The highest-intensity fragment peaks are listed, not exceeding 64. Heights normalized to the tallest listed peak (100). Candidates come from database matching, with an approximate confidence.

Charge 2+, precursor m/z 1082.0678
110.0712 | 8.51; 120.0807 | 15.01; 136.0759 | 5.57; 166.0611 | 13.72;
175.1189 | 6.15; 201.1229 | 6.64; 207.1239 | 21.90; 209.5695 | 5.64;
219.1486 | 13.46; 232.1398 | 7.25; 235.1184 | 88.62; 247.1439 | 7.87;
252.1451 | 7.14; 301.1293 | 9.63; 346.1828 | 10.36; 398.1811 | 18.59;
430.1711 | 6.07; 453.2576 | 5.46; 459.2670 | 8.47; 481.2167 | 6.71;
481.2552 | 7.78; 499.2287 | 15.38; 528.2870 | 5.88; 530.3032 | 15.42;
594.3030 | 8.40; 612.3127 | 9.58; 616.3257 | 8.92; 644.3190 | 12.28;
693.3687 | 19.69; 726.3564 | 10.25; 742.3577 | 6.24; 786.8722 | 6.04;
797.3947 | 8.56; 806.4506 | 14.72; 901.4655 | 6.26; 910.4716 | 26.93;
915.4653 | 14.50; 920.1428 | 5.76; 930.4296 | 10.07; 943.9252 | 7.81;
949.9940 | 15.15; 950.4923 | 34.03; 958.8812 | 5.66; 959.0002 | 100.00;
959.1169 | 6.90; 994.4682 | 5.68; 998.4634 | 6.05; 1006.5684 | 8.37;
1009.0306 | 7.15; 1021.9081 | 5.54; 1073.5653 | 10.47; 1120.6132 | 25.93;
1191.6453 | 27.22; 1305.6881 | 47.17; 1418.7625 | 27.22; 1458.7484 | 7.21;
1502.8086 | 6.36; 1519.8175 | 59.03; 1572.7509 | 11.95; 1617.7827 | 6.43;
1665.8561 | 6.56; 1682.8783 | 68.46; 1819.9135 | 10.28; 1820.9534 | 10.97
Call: FVPHYTLNANSIIYALNGR
Reliability: high
Formula: C100H151N27O27
Calculated mass: 2162.1273 Da
Error: -2.9 ppm
Explained intensity: 80%
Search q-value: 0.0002
Protein match: Glycinin G2 (GY2, P04405)
Protein positions: 360-378
Precursor neutral mass: 2162.121 Da
Termini: one end was not made by the enzyme
Residues the ladder does not order: F1-V2, S11-I12
Assigned peaks:
y1+ +R	175.1189
y2+ +G	232.1398
y3+ +N	346.1828
y4+ +L	459.2670
y5+ +A	530.3032
y6+ +Y	693.3687
y7+ +I	806.4506
y9+ +SI	1006.5684
y10+ +N	1120.6132
y11+ +A	1191.6453
y12+ +N	1305.6881
y13+ +L	1418.7625
y14+ +T	1519.8175
y15+ +Y	1682.8783
y16++ +H	910.4716
y17++ +P	959.0002
b2+ +FV	247.1439
b4+ +PH	481.2552
b5+ +Y	644.3190
y15-NH3+	1665.8561
y16-H2O++	901.4655
y17-H2O++	949.9940
y17-NH3++	950.4923
a2+	219.1486
a4+	453.2576
a5+	616.3257
p-NH3++	1073.5653
internal-SI	201.1229
internal-PH-CO	207.1239
internal-PH	235.1184
internal-HY	301.1293
internal-PHY	398.1811
internal-PHYT	499.2287
internal-PHYTL	612.3127
internal-PHYTLN	726.3564
imm(H)	110.0712
imm(F)	120.0807
imm(Y)	136.0759

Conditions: The study tests bulk oilseed protein isolates from rapeseed, cottonseed and soybean as cheap replacements for recombinant albumin in serum-free media for bovine muscle stem cells. The isolates were characterized by shotgun proteomics to relate their protein composition to their function in culture. Recorded for this sample: organism: Glycine max; material: soybean protein isolate; extract: alkaline extraction, acid precipitation, soluble at pH 7.2, ultrafiltration 3 kDa. Protein cleavage by trypsin. Instrument used: Orbitrap Exploris 480. Fragmentation used: HCD.